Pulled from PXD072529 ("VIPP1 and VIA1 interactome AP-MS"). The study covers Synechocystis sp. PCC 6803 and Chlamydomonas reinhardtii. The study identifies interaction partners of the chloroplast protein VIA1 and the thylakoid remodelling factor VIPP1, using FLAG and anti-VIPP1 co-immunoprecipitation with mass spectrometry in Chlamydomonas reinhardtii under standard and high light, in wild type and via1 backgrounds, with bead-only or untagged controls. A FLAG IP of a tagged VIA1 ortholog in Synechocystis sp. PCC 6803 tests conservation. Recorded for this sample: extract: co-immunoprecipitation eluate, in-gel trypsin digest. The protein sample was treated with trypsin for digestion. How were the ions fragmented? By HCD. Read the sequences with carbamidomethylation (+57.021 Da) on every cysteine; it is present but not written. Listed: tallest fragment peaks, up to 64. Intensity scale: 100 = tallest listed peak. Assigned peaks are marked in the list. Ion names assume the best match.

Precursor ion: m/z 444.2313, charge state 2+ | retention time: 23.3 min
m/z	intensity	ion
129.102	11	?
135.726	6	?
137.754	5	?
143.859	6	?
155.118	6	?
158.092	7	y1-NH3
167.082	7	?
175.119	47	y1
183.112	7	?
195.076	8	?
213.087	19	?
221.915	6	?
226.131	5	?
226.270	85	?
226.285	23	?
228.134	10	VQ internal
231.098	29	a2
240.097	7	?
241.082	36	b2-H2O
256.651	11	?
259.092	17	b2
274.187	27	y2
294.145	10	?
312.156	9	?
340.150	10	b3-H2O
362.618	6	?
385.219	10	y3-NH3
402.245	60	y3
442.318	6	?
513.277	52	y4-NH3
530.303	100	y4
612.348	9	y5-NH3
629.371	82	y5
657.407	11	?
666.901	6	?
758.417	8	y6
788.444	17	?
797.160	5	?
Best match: EEVQQVR
Reliability: 99%
Other candidates: none
Modified residues: none
Chemical formula: C36H62N12O14
Monoisotopic mass: 886.4508 Da
Matched intensity: 64%
Bonds covered: 6 of 6
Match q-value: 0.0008
Protein match: 2-oxoglutarate dehydrogenase, mitochondrial (CHLRE_12g537200v5, A0A2K3D581)
Protein's organism: Chlamydomonas reinhardtii
Measured neutral mass: 886.448 Da
Order not shown by the fragments: none